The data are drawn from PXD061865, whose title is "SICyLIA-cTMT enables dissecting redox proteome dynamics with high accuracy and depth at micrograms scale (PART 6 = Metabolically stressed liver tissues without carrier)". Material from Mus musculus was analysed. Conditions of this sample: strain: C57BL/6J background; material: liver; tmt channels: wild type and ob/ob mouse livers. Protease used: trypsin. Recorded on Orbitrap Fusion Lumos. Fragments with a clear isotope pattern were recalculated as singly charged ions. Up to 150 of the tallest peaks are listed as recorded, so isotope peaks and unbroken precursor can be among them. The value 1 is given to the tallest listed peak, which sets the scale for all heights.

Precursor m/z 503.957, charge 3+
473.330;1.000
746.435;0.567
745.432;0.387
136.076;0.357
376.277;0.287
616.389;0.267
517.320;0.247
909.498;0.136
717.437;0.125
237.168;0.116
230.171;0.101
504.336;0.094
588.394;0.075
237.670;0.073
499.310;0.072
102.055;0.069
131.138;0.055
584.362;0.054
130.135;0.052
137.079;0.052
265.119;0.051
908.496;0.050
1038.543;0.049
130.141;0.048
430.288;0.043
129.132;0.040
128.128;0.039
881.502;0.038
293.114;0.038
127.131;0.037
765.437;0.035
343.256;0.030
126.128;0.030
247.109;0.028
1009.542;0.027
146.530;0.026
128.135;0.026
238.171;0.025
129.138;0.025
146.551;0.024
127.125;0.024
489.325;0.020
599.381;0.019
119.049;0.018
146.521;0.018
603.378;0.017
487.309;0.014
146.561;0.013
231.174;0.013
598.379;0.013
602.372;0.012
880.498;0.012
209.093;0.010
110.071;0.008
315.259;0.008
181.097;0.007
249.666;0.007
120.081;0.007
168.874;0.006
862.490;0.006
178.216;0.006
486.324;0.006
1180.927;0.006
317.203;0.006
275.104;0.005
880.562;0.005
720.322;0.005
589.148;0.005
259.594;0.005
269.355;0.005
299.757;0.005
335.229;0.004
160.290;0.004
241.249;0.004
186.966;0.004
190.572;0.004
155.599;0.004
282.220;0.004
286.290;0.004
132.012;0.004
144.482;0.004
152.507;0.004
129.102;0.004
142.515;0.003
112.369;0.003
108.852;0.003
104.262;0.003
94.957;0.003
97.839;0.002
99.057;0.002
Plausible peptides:
1. (+229.16)-LSSVEYEPK(+229.16) [99%]
Formula: C63[13C]8H114N12[15N]2O21 | Monoisotopic mass: 1508.8492 Da | Bond coverage: 8 of 8 | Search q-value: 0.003 | Species: Mus musculus | Measured neutral mass: 1508.849 Da | Specificity: one end was not made by the enzyme | Order not fixed by the main ion series: none
Fragment matches: 102.055 = immonium E, 126.128 = tag reporter, 127.125 = tag reporter, 127.131 = tag reporter, 128.128 = tag reporter, 128.135 = tag reporter, 129.132 = tag reporter, 129.138 = tag reporter, 130.135 = tag reporter, 130.141 = tag reporter, 131.138 = tag reporter, 136.076 = immonium Y, 137.079 = immonium Y 13C, 230.171 = intact tag, 231.174 = intact tag 13C, 237.168 = y2(2+), 237.670 = y2(2+) 13C, 238.171 = y2(2+) 13C2, 265.119 = internal EY-CO, 275.104 = internal EY-H2O, 293.114 = internal EY, 315.259 = a1, 343.256 = b1, 376.277 = y1, 430.288 = b2, 473.330 = y2, 489.325 = a3, 499.310 = b3-H2O, 517.320 = b3, 584.362 = y3-H2O, 588.394 = a4, 598.379 = b4-H2O, 602.372 = y3, 616.389 = b4, 717.437 = a5, 745.432 = b5, 765.437 = y4, 880.498 = a6, 908.496 = b6